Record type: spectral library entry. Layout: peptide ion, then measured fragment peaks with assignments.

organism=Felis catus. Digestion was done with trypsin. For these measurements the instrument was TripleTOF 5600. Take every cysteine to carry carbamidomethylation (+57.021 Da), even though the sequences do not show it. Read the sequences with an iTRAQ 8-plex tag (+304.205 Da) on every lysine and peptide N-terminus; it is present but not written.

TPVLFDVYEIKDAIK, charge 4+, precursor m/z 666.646
136.078 ... 60 "imm Y"
143.106 ... 24
147.114 ... 17
159.095 ... 37
201.184 ... 60
203.186 ... 36
205.191 ... 30
219.195 ... 48
221.195 ... 29
223.200 ... 19
263.105 ... 21
293.113 ... 26
305.214 ... 32 "cleaved tag"
362.234 ... 29
376.185 ... 20 "int(LFD)"
388.250 ... 60
406.260 ... 75 "b_1"
418.295 ... 16
433.275 ... 47
440.276 ... 19
451.320 ... 100 "y_1"
546.351 ... 58
546.378 ... 22
564.395 ... 38 "y_2"
602.371 ... 58 "b_3"
602.392 ... 68
623.398 ... 33
645.404 ... 27
645.429 ... 32
654.334 ... 16
715.443 ... 16
715.465 ... 50 "b_4"
750.462 ... 19 "y_4"
751.450 ... 16
977.534 ... 54
977.578 ... 35 "b_6"
1368.758 ... 18 "b_9"
1467.841 ... 21
1468.870 ... 24
1587.948 ... 19 "y_8"
Certainty: 99%

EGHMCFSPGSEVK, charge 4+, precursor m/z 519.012
110.072 ... 25 "imm H"
136.074 ... 12
143.108 ... 17
145.107 ... 13
147.066 ... 13
155.083 ... 11 "int(PG)"
160.089 ... 14
162.094 ... 13
201.185 ... 37
203.184 ... 27
205.188 ... 14
217.083 ... 13 "int(SE)"
219.194 ... 21
221.194 ... 15
223.202 ... 16
224.103 ... 21 "int(SPG-H2O)"
242.115 ... 13 "int(SPG)"
281.053 ... 47
305.206 ... 13
326.966 ... 15
414.710 ... 13
434.249 ... 27 "b_1"
451.314 ... 100 "y_1"
452.310 ... 11
452.329 ... 11
491.268 ... 33 "b_2"
550.365 ... 12
550.389 ... 19 "y_2"
600.334 ... 18 "a_3"
600.350 ... 16
628.328 ... 38
628.333 ... 25 "b_3"
628.352 ... 16
759.379 ... 31 "b_4"
891.409 ... 13 "a_5"
919.409 ... 31 "b_5"
1066.476 ... 12 "b_6"
1125.528 ... 12
1135.489 ... 24 "b_7-H2O"
1153.510 ... 19 "b_7"
Certainty: 99%

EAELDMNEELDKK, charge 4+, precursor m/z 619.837
102.055 ... 10 "imm E"
104.054 ... 14 "imm M"
139.087 ... 12
141.095 ... 14
143.106 ... 19
145.099 ... 10
145.109 ... 15
147.110 ... 11
149.117 ... 10
201.184 ... 53
203.182 ... 27
205.190 ... 29
219.080 ... 11
219.194 ... 34
221.197 ... 17
223.201 ... 12
229.122 ... 12
305.212 ... 16 "cleaved tag"
323.220 ... 8
434.252 ... 94 "b_1"
451.303 ... 33
451.324 ... 33 "y_1"
505.273 ... 25
505.290 ... 32 "b_2"
505.305 ... 20
579.405 ... 13
606.325 ... 12
606.354 ... 8
634.297 ... 14
634.334 ... 100 "b_3"
747.418 ... 15 "b_4"
862.393 ... 8
862.417 ... 48
862.444 ... 63 "b_5"
862.468 ... 17
883.611 ... 11 "y_2"
993.492 ... 10 "b_6"
998.643 ... 15 "y_3"
1240.792 ... 10 "y_5"
1369.800 ... 8 "y_6"
Certainty: 99%